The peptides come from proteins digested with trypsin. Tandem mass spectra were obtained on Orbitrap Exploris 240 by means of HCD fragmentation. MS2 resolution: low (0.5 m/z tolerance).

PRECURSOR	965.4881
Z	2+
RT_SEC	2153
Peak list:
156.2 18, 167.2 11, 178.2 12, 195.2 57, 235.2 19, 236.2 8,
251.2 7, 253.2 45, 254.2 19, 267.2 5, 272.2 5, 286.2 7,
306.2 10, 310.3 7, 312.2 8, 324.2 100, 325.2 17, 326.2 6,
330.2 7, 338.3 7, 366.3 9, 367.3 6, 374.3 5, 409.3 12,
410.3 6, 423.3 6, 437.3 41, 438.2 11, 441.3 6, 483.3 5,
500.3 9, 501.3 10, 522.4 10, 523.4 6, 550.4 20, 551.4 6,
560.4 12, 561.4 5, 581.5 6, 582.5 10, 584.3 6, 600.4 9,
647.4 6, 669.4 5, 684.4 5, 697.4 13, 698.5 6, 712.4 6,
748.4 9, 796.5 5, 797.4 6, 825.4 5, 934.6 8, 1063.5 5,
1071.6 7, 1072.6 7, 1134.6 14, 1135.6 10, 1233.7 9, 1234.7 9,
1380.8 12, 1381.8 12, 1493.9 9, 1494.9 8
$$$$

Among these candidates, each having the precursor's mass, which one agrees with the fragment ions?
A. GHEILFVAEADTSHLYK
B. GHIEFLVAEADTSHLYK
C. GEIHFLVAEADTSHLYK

A, that is, GHEILFVAEADTSHLYK.

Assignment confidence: 0.99
Peak assignments: 310.3 is y2 +YK; 423.3 is y3 +L; 560.4 is y4 +H; 647.4 is y5 +S; 748.4 is y6 +T; 934.6 is y8 +AD; 1063.5 is y9 +E; 1134.6 is y10 +A; 1233.7 is y11 +V; 1380.8 is y12 +F; 1493.9 is y13 +L; 195.2 is b2 +GH; 324.2 is b3 +E; 437.3 is b4 +I; 550.4 is b5 +L; 697.4 is b6 +F; 796.5 is b7 +V; 178.2 is b2-NH3; 306.2 is b3-H2O; 167.2 is a2; 409.3 is a4; 522.4 is a5; 669.4 is a6; 438.2 is b4 M+1; 551.4 is b5 M+1; 561.4 is y4 M+1; 698.5 is b6 M+1; 1135.6 is y10 M+1; 1381.8 is y12 M+1; 1494.9 is y13 M+1